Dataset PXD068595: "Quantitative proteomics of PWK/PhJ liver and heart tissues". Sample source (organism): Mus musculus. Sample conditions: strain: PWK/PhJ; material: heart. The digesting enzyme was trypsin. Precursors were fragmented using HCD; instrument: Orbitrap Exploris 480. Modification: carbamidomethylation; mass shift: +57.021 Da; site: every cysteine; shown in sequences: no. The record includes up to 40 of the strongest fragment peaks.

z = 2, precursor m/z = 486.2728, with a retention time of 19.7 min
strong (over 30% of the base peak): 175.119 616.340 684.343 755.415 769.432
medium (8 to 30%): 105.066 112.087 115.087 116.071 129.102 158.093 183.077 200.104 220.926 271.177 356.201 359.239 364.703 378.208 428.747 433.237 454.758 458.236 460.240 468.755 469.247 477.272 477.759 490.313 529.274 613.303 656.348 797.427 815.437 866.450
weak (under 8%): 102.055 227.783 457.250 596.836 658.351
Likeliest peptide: AQREQAIR, 0.98
Elemental formula: C39H70N16O13
Calculated monoisotopic mass: 970.5308 Da
Share of listed intensity explained: 66%
Source protein: Large ribosomal subunit protein eL24 (Rpl24, Q8BP67)
Protein positions: 103-110
Precursor neutral mass: 970.531 Da
Ion assignments:
  175.119 y1
  359.239 y3
  616.340 y5
  200.104 b2
  356.201 b3
  613.303 b5
  684.343 b6
  797.427 b7
  158.093 y1-NH3
  271.177 y2-NH3
  755.415 y6-NH3
  378.208 y6-NH3(2+)
  183.077 b2-NH3
  656.348 a6
  769.432 a7
  477.272 parent-H2O(2+)
  477.759 parent-NH3(2+)
  102.055 imm(E)
  112.087 imm(R-NH3)